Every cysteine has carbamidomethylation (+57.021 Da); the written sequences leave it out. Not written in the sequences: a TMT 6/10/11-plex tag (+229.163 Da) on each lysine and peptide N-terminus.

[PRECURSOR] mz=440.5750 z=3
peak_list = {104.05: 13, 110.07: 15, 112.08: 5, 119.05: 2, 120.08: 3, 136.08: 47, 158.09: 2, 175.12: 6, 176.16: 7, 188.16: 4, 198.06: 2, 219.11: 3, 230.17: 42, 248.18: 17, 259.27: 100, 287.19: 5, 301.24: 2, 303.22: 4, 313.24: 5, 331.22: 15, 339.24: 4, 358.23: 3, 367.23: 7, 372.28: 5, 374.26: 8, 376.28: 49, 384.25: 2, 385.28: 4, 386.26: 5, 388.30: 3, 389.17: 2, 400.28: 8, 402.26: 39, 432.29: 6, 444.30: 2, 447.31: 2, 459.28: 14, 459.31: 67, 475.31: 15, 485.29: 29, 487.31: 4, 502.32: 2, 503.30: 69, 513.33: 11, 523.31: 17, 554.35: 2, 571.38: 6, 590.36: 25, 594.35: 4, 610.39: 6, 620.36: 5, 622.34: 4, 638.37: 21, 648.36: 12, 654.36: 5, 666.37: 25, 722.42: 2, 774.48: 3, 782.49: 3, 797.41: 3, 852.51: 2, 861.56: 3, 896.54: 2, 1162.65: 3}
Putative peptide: TATYMM[+15.9949]K
Conf.: 99%
Elemental formula: C52[13C]8H100N10[15N]2O16S2 | Monoisotopic mass: 1318.7031 Da | Precursor error: +0.1 ppm | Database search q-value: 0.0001 | Source protein: Spore coat protein F-like protein YhcQ (yhcQ, P54601) | Protein's organism: Bacillus subtilis | Measured neutral mass: 1318.703 Da
Fragment assignments: y1 = 376.28; y2 = 523.31; y3 = 654.36; b1 = 331.22; b2 = 402.26; b3 = 503.30; b4 = 666.37; b5 = 797.41; y2-CH4SO = 459.31; y3-CH4SO = 590.36; b2-H2O = 384.25; b3-H2O = 485.29; b4-H2O = 648.36; a1 = 303.22; a2 = 374.26; a3 = 475.31; a4 = 638.37; immonium M = 104.05; immonium Y = 136.08; cleaved tag = 230.17

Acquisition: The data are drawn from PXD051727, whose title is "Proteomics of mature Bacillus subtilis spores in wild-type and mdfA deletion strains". The sample analysed here came from Bacillus subtilis PY79. The sample: strain: PY79; material: mature spores; extract: high pH reversed-phase peptide fraction; fraction: 5. For digestion, trypsin was used. The measurements were made on Orbitrap Fusion.